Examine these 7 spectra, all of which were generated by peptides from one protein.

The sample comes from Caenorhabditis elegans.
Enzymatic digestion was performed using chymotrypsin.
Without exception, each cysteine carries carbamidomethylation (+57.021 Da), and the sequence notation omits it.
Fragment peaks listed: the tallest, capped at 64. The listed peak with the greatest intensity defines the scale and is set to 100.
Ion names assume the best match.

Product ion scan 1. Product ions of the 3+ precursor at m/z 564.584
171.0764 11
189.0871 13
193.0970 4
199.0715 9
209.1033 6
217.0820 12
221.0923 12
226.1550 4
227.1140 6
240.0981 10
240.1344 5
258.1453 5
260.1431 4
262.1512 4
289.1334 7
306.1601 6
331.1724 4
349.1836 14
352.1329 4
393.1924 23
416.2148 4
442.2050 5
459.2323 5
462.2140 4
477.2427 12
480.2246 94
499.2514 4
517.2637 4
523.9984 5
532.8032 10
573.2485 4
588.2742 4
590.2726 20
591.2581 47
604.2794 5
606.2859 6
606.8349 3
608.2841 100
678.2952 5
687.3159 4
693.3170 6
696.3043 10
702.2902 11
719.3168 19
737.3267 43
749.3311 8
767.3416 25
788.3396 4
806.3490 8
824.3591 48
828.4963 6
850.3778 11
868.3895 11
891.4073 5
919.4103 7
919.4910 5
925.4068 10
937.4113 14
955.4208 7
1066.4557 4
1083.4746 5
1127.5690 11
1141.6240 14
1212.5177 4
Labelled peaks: internal-TS-H2O (171.08); internal-TS (189.09); a(2)+ (193.10); internal-ES-H2O (199.07); internal-ES (217.08); b(2)+ (221.09); internal-KE-H2O (240.13); internal-KE (258.15); internal-MK (260.14); y(2)-NH3+ (289.13); y(2)+ (306.16); internal-SSR (331.17); b(3)+ (352.13); y(3)+ (393.19); internal-KESA (416.21); internal-QSSR (459.23); b(4)-H2O+ (462.21); b(4)+ (480.22); y(5)-H2O+ (590.27); b(5)-H2O+ (591.26); y(5)+ (608.28); b(6)-H2O+ (678.30); b(6)+ (696.30); y(6)-H2O+ (719.32); y(6)+ (737.33); b(7)-H2O+ (749.33); b(7)+ (767.34); y(7)-H2O+ (806.35); y(7)+ (824.36); b(8)-H2O+ (850.38); b(8)+ (868.39); y(8)+ (925.41); b(9)-H2O+ (937.41); b(9)+ (955.42); b(10)-H2O+ (1066.46); y(10)+ (1083.47); b(11)+ (1212.52)
Sequence: YGMKESATSEQSSRM
ID confidence: very strong

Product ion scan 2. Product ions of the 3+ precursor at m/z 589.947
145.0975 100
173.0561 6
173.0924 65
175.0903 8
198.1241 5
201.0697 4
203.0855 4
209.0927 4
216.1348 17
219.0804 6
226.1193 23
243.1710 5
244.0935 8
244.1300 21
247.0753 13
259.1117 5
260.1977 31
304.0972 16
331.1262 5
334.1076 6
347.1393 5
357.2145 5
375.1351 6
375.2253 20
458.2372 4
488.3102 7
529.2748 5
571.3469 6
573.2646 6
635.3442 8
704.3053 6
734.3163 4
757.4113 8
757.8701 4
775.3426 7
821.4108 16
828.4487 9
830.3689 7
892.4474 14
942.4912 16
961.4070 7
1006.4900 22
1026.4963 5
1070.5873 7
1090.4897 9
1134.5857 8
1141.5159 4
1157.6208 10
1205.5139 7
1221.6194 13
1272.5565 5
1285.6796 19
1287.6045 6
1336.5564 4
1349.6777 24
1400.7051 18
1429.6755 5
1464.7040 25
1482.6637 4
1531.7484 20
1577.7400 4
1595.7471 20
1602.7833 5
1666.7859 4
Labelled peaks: a(2)+ (145.10); internal-DG (173.06); b(2)+ (173.09); internal-AM-CO (175.09); internal-SK-H2O (198.12); internal-AM (203.09); internal-SK (216.13); internal-MD-CO (219.08); y(2)-NH3+ (243.17); internal-DGA (244.09); internal-DK (244.13); internal-MD (247.08); y(2)+ (260.20); internal-MDG (304.10); internal-DGAS (331.13); internal-GEM[Oxidation] (334.11); y(3)-H2O+ (357.21); internal-AMDG (375.14); y(3)+ (375.23); y(4)+ (488.31); y(5)-CH4SO+ (571.35); y(5)+ (635.34); y(7)-CH4SO+ (757.41); y(7)+ (821.41); y(8)-CH4SO+ (828.45); y(8)+ (892.45); y(9)-CH4SO+ (942.49); y(9)+ (1006.49); y(10)-CH4SO+ (1070.59); y(10)+ (1134.59); y(11)-CH4SO+ (1157.62); y(11)+ (1221.62); y(13)-CH4SO+ (1285.68); y(13)+ (1349.68); y(14)-CH4SO+ (1400.71); y(14)+ (1464.70); y(15)-CH4SO+ (1531.75); y(15)-H2O+ (1577.74); y(15)+ (1595.75); y(16)-CH4SO+ (1602.78); y(16)+ (1666.79)
Sequence: TAMDGASKNAGEM[Oxidation]IDKL
ID confidence: very strong

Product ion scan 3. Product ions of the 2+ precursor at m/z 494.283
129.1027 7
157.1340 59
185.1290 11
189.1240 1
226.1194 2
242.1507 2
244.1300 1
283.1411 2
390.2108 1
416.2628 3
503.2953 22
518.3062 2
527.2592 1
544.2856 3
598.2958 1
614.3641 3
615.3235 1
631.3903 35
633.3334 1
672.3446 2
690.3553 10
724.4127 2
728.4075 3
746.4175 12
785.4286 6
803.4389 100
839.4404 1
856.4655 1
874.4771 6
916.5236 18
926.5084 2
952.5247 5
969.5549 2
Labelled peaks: a(2)+ (157.13); b(2)+ (185.13); y(2)+ (189.12); b(3)+ (242.15); internal-DK (244.13); y(4)+ (416.26); y(5)+ (503.30); y(6)-NH3+ (614.36); y(6)+ (631.39); b(7)+ (728.41); y(7)+ (746.42); y(8)-H2O+ (785.43); y(8)+ (803.44); b(9)-NH3+ (839.44); b(9)+ (856.47); y(9)+ (916.52)
Sequence: AIGDKSRAGL
ID confidence: very strong

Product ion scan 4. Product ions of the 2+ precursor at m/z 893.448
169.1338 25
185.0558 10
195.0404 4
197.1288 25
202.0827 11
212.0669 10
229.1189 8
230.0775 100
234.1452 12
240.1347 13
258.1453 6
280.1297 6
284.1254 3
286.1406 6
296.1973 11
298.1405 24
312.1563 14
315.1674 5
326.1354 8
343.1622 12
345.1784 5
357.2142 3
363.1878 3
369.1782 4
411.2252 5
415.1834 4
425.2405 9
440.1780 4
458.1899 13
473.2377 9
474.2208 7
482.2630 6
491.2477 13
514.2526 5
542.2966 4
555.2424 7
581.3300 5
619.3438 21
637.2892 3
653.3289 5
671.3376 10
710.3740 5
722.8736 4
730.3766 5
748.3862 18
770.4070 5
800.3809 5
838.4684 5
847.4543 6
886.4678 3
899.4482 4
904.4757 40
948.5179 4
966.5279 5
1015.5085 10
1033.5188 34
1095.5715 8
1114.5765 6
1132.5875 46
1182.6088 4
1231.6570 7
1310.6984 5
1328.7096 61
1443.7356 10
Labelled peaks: internal-PV-CO (169.13); internal-PV (197.13); a(2)+ (202.08); b(2)-H2O+ (212.07); internal-ID (229.12); b(2)+ (230.08); y(2)+ (234.15); internal-EK-H2O (240.13); internal-EK (258.15); internal-VEG (286.14); internal-PVV (296.20); internal-DPV (312.16); a(3)+ (315.17); b(3)-NH3+ (326.14); b(3)+ (343.16); y(3)-H2O+ (345.18); internal-VEK (357.21); y(3)+ (363.19); internal-DPVV (411.23); internal-EGVE (415.18); internal-IDPV (425.24); b(4)-H2O+ (440.18); b(4)+ (458.19); y(4)-H2O+ (473.24); y(4)-NH3+ (474.22); internal-PVVEG (482.26); y(4)+ (491.25); b(5)+ (555.24); internal-PVVEGV (581.33); y(5)+ (619.34); b(6)-NH3+ (637.29); y(6)-H2O+ (730.38); y(6)+ (748.39); y(14)-NH3++ (770.41); y(7)+ (847.45); y(8)-H2O+ (886.47); y(8)+ (904.48); y(9)-H2O+ (1015.51); y(9)+ (1033.52); y(10)-H2O+ (1114.58); y(10)+ (1132.59); y(11)+ (1231.66); y(12)-H2O+ (1310.70); y(12)+ (1328.71); y(13)+ (1443.74)
Sequence: DNIDPVVEGVEKQESK
ID confidence: very strong

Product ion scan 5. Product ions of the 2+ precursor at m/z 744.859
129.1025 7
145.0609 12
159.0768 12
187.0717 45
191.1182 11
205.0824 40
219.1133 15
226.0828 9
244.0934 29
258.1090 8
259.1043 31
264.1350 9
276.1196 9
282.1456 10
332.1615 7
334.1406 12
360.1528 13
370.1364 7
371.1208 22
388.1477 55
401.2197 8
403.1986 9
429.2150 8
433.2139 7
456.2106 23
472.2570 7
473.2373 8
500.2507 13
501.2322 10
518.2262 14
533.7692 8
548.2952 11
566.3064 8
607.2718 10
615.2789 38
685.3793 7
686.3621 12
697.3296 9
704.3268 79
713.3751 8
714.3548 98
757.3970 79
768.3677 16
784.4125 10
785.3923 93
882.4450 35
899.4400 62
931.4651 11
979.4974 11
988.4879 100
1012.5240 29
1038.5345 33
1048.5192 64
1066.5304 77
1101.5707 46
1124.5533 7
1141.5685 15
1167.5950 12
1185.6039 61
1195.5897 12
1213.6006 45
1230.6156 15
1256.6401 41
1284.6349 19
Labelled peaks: b(2)+ (145.06); y(2)-H2O+ (187.07); internal-FA-CO (191.12); y(2)+ (205.08); internal-FA (219.11); internal-NE-H2O (226.08); internal-NE (244.09); y(3)-H2O+ (258.11); b(3)+ (259.10); internal-PPS-H2O (264.14); y(3)+ (276.12); internal-PPS (282.15); internal-PSF (332.16); internal-FAD (334.14); a(4)+ (360.15); b(4)-H2O+ (370.14); b(4)-NH3+ (371.12); b(4)+ (388.15); internal-PSFA (403.20); internal-PPSF (429.22); b(9)-NH3++ (433.21); a(5)+ (473.24); internal-PPSFA (500.25); b(5)+ (501.23); internal-PSFAD (518.23); b(11)++ (533.77); y(6)+ (607.27); internal-PPSFAD (615.28); a(7)+ (686.36); b(7)-NH3+ (697.33); y(7)+ (704.33); b(7)+ (714.35); a(8)+ (757.40); b(8)-NH3+ (768.37); b(8)+ (785.39); b(9)+ (882.45); y(9)+ (931.47); b(10)+ (979.50); y(10)+ (988.49); a(11)+ (1038.53); b(11)-H2O+ (1048.52); b(11)+ (1066.53); y(11)+ (1101.57); a(12)+ (1185.60); b(12)-H2O+ (1195.59); b(12)+ (1213.60); y(12)+ (1230.62); a(13)+ (1256.64); b(13)+ (1284.63)
Sequence: SGNEIGRAPPSFADA
ID confidence: very strong

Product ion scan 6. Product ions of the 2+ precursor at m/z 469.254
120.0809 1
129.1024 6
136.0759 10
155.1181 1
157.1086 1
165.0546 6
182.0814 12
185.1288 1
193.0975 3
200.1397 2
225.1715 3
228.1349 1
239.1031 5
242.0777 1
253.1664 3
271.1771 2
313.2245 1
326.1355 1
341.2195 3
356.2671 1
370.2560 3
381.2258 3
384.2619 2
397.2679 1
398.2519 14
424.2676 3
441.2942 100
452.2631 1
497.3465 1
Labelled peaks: imm(Y) (136.08); y(1)+ (182.08); b(2)+ (200.14); y(2)+ (239.10); b(3)-H2O+ (253.17); b(3)+ (271.18); internal-KAI (313.22); y(3)+ (326.14); a(4)+ (356.27); b(4)+ (384.26); b(5)+ (497.35)
Sequence: AKAILDSGY
ID confidence: very strong

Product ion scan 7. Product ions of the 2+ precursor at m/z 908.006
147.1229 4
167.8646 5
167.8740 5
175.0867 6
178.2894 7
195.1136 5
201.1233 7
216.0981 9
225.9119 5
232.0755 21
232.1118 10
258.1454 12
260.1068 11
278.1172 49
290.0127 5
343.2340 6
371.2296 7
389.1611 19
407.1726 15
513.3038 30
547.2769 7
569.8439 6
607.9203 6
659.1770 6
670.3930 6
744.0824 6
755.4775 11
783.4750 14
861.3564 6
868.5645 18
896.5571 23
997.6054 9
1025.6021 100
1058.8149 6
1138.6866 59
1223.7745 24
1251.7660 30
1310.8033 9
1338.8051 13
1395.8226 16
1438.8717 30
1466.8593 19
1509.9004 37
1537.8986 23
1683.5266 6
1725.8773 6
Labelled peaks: internal-IS (201.12); internal-SGA (216.10); internal-AC (232.08); internal-ISG (258.15); y(2)-H2O+ (260.11); y(2)+ (278.12); internal-IISG (371.23); b(9)++ (513.30); b(10)++ (569.84); b(6)+ (670.39); a(7)+ (755.48); b(7)+ (783.48); a(8)+ (868.56); b(8)+ (896.56); a(9)+ (997.61); b(9)+ (1025.60); b(10)+ (1138.69); a(11)+ (1223.77); b(11)+ (1251.77); a(12)+ (1310.80); b(12)+ (1338.81); b(13)+ (1395.82); a(14)+ (1438.87); b(14)+ (1466.86); a(15)+ (1509.90); b(15)+ (1537.90)
Sequence: AVITRELIEIISGAACV
ID confidence: very strong

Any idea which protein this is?
F-ATPase gamma subunit (CELE_Y69A2AR.18, Q95XJ0).

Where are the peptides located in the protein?
DNIDPVVEGVEKQESK (78-93), AIGDKSRAGL (134-143), SGNEIGRAPPSFADA (154-168), AKAILDSGY (172-180), YGMKESATSEQSSRM (242-256), TAMDGASKNAGEMIDKL (257-273), AVITRELIEIISGAACV (283-299).

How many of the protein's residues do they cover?
99 of 299 residues, which is 33%.